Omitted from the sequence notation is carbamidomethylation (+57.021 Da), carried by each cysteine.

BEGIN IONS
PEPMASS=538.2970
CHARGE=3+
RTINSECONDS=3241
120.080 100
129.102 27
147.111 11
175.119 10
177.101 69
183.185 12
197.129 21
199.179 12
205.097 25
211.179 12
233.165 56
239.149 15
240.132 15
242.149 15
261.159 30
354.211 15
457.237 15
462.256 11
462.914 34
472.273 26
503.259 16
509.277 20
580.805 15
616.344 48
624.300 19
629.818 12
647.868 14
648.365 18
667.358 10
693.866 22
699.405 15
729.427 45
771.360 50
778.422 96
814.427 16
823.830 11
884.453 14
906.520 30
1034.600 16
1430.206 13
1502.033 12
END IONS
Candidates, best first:
1. KGYPGLIIFDTNFK (secure)
Modifications: none; Molecular formula: C78H117N17O20; Explained intensity: 34%; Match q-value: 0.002; Residues whose order the peaks leave open: K1-G5, T11-F13
Assignments: 120.080 [F immonium] | 129.102 [y1-H2O+] | 147.111 [y1+] | 503.259 [b5+] | 509.277 [y4+] | 616.344 [b6+] | 624.300 [y5+] | 729.427 [b7+] | 771.360 [y6+] | 884.453 [y7+]

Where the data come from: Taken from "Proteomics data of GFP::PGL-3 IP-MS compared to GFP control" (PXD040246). The sample was taken from Caenorhabditis elegans. Recorded for this sample: material: embryos; treatment: heat stress (26 °C); extract: GFP-Trap immunoprecipitation. Digested with trypsin. Recorded with HCD fragmentation (instrument: Orbitrap Exploris 480).